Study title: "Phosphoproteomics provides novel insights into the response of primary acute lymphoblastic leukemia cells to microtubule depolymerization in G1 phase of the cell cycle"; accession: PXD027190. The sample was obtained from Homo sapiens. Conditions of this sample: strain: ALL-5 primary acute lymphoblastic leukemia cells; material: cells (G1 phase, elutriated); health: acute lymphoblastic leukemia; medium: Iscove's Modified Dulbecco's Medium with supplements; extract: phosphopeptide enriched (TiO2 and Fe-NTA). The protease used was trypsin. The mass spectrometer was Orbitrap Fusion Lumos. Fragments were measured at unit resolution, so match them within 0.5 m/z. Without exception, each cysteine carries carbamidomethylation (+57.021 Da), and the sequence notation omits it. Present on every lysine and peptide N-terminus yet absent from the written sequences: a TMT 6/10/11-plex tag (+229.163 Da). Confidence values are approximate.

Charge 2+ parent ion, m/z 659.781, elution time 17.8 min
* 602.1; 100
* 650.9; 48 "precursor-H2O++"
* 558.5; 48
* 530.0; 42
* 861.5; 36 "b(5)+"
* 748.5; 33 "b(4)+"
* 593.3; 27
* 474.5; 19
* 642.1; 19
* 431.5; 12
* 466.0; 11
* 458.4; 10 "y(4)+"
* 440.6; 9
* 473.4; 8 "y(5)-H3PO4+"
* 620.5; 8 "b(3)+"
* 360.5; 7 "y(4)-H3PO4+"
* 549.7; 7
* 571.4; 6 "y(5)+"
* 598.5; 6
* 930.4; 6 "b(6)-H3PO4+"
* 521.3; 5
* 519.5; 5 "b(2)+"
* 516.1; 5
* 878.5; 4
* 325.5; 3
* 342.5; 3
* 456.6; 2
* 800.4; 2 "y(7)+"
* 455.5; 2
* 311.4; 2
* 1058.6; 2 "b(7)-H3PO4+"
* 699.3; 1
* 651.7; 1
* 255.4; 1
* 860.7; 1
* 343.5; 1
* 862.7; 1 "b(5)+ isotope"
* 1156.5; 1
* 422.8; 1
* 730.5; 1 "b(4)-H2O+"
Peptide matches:
1. CETQLS[+79.9663]QGS (confidence 95%)
Modifications: phosphorylation on S6
Theoretical neutral mass: 1317.5475 Da
Explained intensity: 34%
Backbone bonds with an ion: 4 of 8
Precursor neutral mass: 1317.547 Da
Order not shown by the fragments: C1-E2, S6-S9